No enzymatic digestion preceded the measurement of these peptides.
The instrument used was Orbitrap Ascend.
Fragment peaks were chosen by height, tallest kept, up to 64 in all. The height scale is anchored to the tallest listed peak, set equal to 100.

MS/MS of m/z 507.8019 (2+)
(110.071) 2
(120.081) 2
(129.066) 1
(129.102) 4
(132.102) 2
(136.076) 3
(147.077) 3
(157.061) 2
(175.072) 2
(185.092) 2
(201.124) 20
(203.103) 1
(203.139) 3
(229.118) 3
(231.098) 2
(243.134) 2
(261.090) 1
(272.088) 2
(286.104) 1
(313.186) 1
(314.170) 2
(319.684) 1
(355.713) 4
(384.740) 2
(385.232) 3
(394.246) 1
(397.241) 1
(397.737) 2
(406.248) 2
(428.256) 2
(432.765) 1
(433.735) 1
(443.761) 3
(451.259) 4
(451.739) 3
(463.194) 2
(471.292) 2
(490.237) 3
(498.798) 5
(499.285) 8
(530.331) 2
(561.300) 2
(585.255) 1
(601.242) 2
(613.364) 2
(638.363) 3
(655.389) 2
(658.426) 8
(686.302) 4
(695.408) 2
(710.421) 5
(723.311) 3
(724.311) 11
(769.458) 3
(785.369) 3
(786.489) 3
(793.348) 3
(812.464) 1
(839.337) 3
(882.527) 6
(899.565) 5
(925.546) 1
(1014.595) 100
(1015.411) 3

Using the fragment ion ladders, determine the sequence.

Precursor m/z 507.8019 at 2+ works out to 1013.589 Da neutral mass.

y ladder, starting at 19.018 for water plus a proton, read from the C-terminus:
y1 132.102: +113.084 = L/I
y2 203.139: +71.037 = A
y 530.331: +327.192 = a stretch of undetermined residues
y 658.426: +128.095 = K
y 786.489: +128.063 = Q
y 899.565: +113.076 = L/I
From the last y ion to the whole peptide (MH+): 115.03 = D

The b series goes from the N-terminus, and its starting value is a proton (1.007):
b2 229.118: +228.111 = a gap that could be D + L/I, or E + V, or M + P
b 613.364: +384.246 = a stretch of undetermined residues
b 812.464: +199.100 = a gap that could be A + Q
Spacing between the final b ion and MH+ minus water: 184.12 = a gap that could be A + L/I

Between the cleavages of b 613.364 and y 530.331, by the precursor mass: 128.09 = K

Putting the steps together: DLQKK[gap 199.100]AL. This is not a full sequence. I and L are not distinguished.

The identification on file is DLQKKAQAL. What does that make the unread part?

AQ weighs 199.096, for the gap of 199.100.
The peptide's calculated mass is 1013.587 Da.

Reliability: confident
Fragment assignments: y1 132.102 | y2 203.139 | y5 530.331 | y6 658.426 | y7 786.489 | y8 899.565 | b2 229.118 | b5 613.364 | b7 812.464 | y3-H2O 313.186 | y3-NH3 314.170 | y7-NH3 769.458 | y7-NH3^2+ 385.232 | a2 201.124 | p-H2O^2+ 498.798 | p-NH3^2+ 499.285 | p 1014.595